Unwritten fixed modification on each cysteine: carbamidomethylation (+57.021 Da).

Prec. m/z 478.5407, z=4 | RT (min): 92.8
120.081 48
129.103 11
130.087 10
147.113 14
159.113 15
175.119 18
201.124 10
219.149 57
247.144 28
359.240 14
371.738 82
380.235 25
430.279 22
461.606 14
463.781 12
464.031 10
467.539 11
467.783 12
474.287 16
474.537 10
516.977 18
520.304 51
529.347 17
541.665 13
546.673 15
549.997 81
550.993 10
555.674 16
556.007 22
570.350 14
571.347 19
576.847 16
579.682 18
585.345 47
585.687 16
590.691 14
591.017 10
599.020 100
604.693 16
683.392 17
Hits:
1. VFVTRRIPAEGRVALAR (confidence 0.99)
Chemical formula: C85H147N29O21 | Theoretical neutral mass: 1910.1326 Da | Precursor error: +0.6 ppm | Explained intensity: 58% | Source protein: Glyoxylate reductase/hydroxypyruvate reductase (GRHPR, Q9UBQ7) | Protein positions: 9-25
Ion assignments:
175.119  y1
359.240  y3
430.279  y4
529.347  y5
371.738  y7 2+
520.304  y10 2+
576.847  y11 2+
555.674  y15 3+
604.693  y16 3+
247.144  b2
380.235  b6 2+
585.345  b10 2+
461.606  b12 3+
556.007  b15 3+
579.682  b16 3+
683.392  b12-NH3 2+
219.149  a2
474.287  precursor-NH3 4+
201.124  internal-VT
120.081  imm F
474.537  precursor-NH3 4+ isotope

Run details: Biological source: Homo sapiens. Sample details: method: Q Exactive, LC-MS/MS. Digested with trypsin. Fragmentation used: HCD.